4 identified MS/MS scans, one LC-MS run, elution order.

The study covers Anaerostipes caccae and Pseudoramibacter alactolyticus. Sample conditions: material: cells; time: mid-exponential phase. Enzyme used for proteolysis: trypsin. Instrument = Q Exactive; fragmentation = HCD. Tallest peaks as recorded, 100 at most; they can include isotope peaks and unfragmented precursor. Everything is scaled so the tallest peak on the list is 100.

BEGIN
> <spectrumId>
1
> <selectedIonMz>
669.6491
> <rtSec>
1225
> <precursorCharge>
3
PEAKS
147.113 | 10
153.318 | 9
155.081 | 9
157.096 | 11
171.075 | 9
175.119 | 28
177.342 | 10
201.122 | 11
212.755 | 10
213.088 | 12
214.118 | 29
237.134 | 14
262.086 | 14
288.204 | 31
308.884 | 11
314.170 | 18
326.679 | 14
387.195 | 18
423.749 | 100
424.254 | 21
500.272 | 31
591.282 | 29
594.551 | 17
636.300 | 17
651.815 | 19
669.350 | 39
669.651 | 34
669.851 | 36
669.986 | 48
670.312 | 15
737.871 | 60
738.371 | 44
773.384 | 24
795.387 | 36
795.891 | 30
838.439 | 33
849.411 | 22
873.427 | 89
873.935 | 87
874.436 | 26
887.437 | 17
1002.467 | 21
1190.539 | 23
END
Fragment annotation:
* 175.119 = y(1)
* 262.086 = b(2)
* 288.204 = y(2)
* 314.170 = internal AEI
* 669.651 = precursor+++
* 669.986 = precursor+++ isotope
* 737.871 = y(12)++
* 738.371 = y(12)++ isotope
* 795.387 = y(13)++
* 795.891 = y(13)++ isotope
* 849.411 = y(7)
* 873.427 = y(15)++
* 873.935 = y(15)++ isotope
* 874.436 = y(15)++ 2nd isotope
* 1190.539 = y(10)
Hits:
  TC[+57.0215]GVDKRPEDMTEAEIR [90%]
Elemental formula: C80H135N25O31S2 | Protein: Bacterial group 2 Ig-like protein (ANACAC_00212, B0M9B0)

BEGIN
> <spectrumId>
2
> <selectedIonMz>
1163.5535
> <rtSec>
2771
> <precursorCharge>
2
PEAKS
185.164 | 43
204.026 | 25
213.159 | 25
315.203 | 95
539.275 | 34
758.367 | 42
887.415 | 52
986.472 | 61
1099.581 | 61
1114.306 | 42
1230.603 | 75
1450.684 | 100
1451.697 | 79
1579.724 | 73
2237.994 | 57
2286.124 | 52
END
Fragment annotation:
* 185.164 = a(2)
* 213.159 = b(2)
* 315.203 = y(3)
* 758.367 = y(7)
* 887.415 = y(8)
* 986.472 = y(9)
* 1230.603 = y(11)
* 1450.684 = y(13)
* 1451.697 = y(13) isotope
* 1579.724 = y(14)
Hits:
  VLENAGYEGYMLVEAEQDPAK [90%]
Elemental formula: C102H156N24O36S | Protein: Inosose dehydratase (iolE, B0MFL3)

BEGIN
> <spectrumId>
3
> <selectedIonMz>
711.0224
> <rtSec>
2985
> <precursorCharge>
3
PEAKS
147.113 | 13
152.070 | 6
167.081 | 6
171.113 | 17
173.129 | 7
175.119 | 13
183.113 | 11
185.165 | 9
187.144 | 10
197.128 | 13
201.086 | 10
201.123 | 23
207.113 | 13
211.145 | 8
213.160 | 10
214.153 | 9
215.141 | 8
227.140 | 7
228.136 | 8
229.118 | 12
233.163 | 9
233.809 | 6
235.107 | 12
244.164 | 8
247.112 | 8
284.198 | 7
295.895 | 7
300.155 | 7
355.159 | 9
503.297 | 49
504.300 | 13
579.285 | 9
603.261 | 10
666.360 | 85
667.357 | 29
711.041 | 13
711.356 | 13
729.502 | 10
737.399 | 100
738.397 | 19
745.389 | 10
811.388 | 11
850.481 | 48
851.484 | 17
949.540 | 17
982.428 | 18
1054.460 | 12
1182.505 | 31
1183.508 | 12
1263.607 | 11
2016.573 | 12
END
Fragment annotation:
* 171.113 = internal AV
* 175.119 = y(1)
* 185.165 = internal VI-CO
* 201.086 = internal AE
* 201.123 = internal EV-CO
* 207.113 = a(2)
* 213.160 = internal VI
* 229.118 = internal EV
* 235.107 = b(2)
* 247.112 = internal VM[+15.9949]
* 284.198 = internal VIA
* 300.155 = internal AEV
* 503.297 = y(5)
* 504.300 = y(5) isotope
* 579.285 = b(6)
* 666.360 = y(6)
* 737.399 = y(7)
* 738.397 = y(7) isotope
* 850.481 = y(8)
* 851.484 = y(8) isotope
* 949.540 = y(9)
* 982.428 = b(10)
* 1182.505 = b(12)
* 1183.508 = b(12) isotope
Hits:
  YASSAVM[+15.9949]QGAAEVIAYGTAVR [90%]
Elemental formula: C92H147N25O31S | Protein: UPF0145 protein HMP0721_2405 (HMP0721_2405, E6MK69)

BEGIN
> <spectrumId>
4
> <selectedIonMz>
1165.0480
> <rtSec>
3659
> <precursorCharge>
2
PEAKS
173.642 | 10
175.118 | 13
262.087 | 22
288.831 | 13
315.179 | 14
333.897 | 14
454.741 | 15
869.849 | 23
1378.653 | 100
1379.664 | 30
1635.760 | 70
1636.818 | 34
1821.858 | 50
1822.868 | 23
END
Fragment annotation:
* 175.118 = y(1)
* 262.087 = b(3)
* 1378.653 = y(12)
* 1379.664 = y(12) isotope
* 1635.760 = y(15)
* 1821.858 = y(16)
* 1822.868 = y(16) isotope
Hits:
  GGM[+15.9949]FVWGSLPEGESSLELFDR [90%]
Elemental formula: C104H153N25O34S | Protein: Aminotransferase, class I/II (ANACAC_00242, B0M9M0)